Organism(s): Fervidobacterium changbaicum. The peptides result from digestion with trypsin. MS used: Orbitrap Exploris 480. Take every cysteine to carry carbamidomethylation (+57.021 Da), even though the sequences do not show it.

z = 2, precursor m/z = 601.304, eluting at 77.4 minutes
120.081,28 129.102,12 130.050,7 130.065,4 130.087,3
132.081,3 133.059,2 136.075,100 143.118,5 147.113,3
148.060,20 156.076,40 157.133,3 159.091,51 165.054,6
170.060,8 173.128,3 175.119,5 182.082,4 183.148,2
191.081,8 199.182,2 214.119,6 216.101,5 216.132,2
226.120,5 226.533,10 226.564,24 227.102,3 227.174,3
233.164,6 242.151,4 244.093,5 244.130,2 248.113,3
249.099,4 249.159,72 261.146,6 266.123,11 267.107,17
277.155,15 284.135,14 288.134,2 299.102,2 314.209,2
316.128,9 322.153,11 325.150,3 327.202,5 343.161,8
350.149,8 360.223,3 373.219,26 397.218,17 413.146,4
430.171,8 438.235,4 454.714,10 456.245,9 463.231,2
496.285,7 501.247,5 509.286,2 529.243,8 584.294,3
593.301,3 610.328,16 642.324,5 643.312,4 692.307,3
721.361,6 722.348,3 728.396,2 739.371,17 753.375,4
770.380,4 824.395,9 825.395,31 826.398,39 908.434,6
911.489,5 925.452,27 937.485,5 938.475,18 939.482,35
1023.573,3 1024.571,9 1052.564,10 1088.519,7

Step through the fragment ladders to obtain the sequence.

A precursor at m/z 601.304 with charge 2+ means a neutral mass of 1200.593 Da.

y series, read from the C-terminus, beginning at water plus a proton (19.018):
y1 156.076: +137.058 = H
y2 284.135: +128.059 = Q
y3 397.218: +113.083 = L/I
y4 496.285: +99.067 = V
y5 610.328: +114.043 = N
y6 739.371: +129.043 = E
y7 925.452: +186.081 = W
y8 1088.519: +163.067 = Y
Last y -> MH+ (whole peptide): 113.08 = L/I

The b series is read from the N-terminus and starts from a proton (1.007):
b2 277.155: +276.148 = a gap that could be L/I + Y
b3 463.231: +186.076 = W

With a calculated mass of 1200.593 Da, IYWENVLQH is the matched peptide. Telling L from I takes more than these masses.

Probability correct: 99%
Peaks accounted for: [(136.08, "Imm-Y"), (249.16, "a2+"), (159.09, "Imm-W"), (156.08, "y1+"), (925.45, "y7+"), (267.11, "y2-NH3+"), (739.37, "y6+"), (397.22, "y3+"), (610.33, "y5+"), (277.16, "b2+"), (284.14, "y2+"), (266.12, "y2-H2O+"), (322.15, "int(YW-CO)"), (454.71, "y7-NH3++"), (456.25, "int(ENVL)"), (316.13, "int(WE)"), (430.17, "int(WEN)"), (343.16, "int(ENV)"), (529.24, "int(WENV)"), (350.15, "int(YW)"), (496.29, "y4+"), (1088.52, "y8+"), (721.36, "y6-H2O+"), (214.12, "int(NV)"), (908.43, "y7-NH3+"), (244.09, "int(EN)"), (327.20, "int(NVL)"), (242.15, "int(LQ)"), (593.30, "y5-NH3+"), (325.15, "int(ENV-H2O)"), (722.35, "y6-NH3+"), (288.13, "int(WE-CO)"), (463.23, "b3+")]